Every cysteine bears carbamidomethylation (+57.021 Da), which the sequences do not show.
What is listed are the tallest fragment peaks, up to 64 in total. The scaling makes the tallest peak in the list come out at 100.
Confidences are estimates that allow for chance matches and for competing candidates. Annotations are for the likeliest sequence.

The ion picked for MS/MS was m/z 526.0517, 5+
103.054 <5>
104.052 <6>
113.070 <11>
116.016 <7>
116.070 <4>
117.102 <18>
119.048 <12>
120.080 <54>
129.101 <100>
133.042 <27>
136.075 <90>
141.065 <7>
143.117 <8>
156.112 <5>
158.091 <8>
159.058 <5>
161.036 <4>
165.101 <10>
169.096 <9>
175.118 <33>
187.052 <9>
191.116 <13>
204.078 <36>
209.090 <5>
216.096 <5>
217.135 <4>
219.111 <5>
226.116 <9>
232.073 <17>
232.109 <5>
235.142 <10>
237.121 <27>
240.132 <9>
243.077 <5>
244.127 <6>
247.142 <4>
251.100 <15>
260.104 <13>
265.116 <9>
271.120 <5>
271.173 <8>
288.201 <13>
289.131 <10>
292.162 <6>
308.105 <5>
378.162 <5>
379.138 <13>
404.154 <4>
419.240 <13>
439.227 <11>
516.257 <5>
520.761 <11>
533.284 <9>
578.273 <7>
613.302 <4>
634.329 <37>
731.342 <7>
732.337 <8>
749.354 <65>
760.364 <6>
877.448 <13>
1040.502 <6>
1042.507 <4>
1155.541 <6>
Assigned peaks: 175.12 -> y1 | 288.20 -> y2 | 419.24 -> y3 | 533.28 -> y4 | 634.33 -> y5 | 749.35 -> y6 | 877.45 -> y7 | 439.23 -> y7++ | 1040.50 -> y8 | 520.76 -> y8++ | 1155.54 -> y9 | 578.27 -> y9++ | 260.10 -> b2 | 158.09 -> y1-NH3 | 271.17 -> y2-NH3 | 516.26 -> y4-NH3 | 731.34 -> y6-H2O | 232.11 -> a2 | 191.12 -> internal AF-CO | 204.08 -> internal CA-CO | 216.10 -> internal TN | 219.11 -> internal AF | 232.07 -> internal CA | 237.12 -> internal TY-CO | 244.13 -> internal KD | 265.12 -> internal TY | 289.13 -> internal CK | 292.16 -> internal YK | 308.11 -> internal FC | 378.16 -> internal YVD | 379.14 -> internal CAF | 404.15 -> internal CKD | 104.05 -> Imm-M | 120.08 -> Imm-F | 133.04 -> Imm-C(cam) | 136.08 -> Imm-Y
Sequence: VCAFCKDKVTYVDYKDTNMLR, very high, 99%
PTMs: only the fixed ones
Chemical formula: C114H180N30O35S3
Monoisotopic mass: 2625.2390 Da
Error: -6.4 ppm
Explained intensity: 67%
Cleavages seen: 10 of 20
Taxon: Streptomyces coelicolor
Neutral mass: 2625.222 Da
Order taken from the database: V1-C2, A3-V12

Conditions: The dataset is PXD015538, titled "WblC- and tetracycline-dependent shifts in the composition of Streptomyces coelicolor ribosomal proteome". In terms of species, the sample is from Streptomyces coelicolor A3(2). The sample: strain: A3(2); material: 70S ribosome fraction; genotype: wild type; treatment: untreated. Digest: trypsin. Note that the data were acquired on Q Exactive with HCD fragmentation.